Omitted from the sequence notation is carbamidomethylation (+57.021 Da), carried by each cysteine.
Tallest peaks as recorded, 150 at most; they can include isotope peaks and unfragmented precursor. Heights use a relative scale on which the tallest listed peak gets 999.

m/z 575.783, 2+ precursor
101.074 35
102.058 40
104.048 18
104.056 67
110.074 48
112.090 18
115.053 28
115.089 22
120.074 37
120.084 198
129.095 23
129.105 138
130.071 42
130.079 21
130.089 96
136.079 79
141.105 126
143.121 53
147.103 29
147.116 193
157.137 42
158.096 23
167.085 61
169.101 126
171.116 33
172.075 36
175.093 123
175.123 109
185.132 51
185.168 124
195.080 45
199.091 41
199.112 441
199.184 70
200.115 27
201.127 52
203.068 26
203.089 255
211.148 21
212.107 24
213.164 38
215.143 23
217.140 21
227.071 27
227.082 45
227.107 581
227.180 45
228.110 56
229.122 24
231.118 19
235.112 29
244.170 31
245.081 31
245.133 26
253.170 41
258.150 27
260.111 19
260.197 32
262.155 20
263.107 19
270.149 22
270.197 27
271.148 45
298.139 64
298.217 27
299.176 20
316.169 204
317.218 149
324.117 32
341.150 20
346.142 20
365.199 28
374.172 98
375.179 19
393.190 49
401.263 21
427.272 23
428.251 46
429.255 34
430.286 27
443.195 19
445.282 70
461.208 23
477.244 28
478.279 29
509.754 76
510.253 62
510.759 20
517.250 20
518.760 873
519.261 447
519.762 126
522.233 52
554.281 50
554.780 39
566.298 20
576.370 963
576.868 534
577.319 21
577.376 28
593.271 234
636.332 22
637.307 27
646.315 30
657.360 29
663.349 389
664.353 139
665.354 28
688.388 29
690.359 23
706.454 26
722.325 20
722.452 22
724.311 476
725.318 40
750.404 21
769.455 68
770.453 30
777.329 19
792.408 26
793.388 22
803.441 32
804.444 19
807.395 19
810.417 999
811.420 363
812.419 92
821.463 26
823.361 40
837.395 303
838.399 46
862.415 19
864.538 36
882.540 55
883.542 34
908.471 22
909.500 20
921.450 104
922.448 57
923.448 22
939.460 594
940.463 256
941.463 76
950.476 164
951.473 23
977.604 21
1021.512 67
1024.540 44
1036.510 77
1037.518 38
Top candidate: [+43.0058]-APEFSMQGLK
Confidence in the match: 99%
Other candidates: none
Formula: C50H79N13O16S; Theoretical neutral mass: 1149.5488 Da; Explained intensity: 38%; Backbone bonds with an ion: 7 of 9; Protein: Epithelial cell adhesion molecule (EPCAM, P16422); Position in protein: 256-265; Taxon: Homo sapiens; Observed mass: 1149.551 Da; Order not shown by the fragments: S5-M6, L9-K10
Labelled peaks:
m/z 260.197: y2
m/z 317.218: y3
m/z 374.172: internal PEF
m/z 375.179: internal PEF+i
m/z 428.251: y4-NH3
m/z 445.282: y4
m/z 509.754: y9-H2O^2
m/z 510.253: y9-H2O^2+i
m/z 510.759: y9-H2O^2+2i
m/z 518.760: y9^2
m/z 519.261: y9^2+i
m/z 519.762: y9^2+2i
m/z 663.349: y6
m/z 664.353: y6+i
m/z 665.354: y6+2i
m/z 792.408: y7-H2O
m/z 793.388: y7-NH3
m/z 810.417: y7
m/z 811.420: y7+i
m/z 812.419: y7+2i
m/z 921.450: y8-H2O
m/z 922.448: y8-H2O+i
m/z 923.448: y8-H2O+2i
m/z 939.460: y8
m/z 940.463: y8+i
m/z 941.463: y8+2i
m/z 1036.510: y9
m/z 1037.518: y9+i

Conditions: The sample analysed here came from Homo sapiens. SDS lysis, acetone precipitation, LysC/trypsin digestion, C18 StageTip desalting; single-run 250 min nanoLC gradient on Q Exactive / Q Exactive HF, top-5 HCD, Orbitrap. Sample details: material: cell line; strain: SNU119. Cleavage enzyme: trypsin. The fragmentation method was HCD.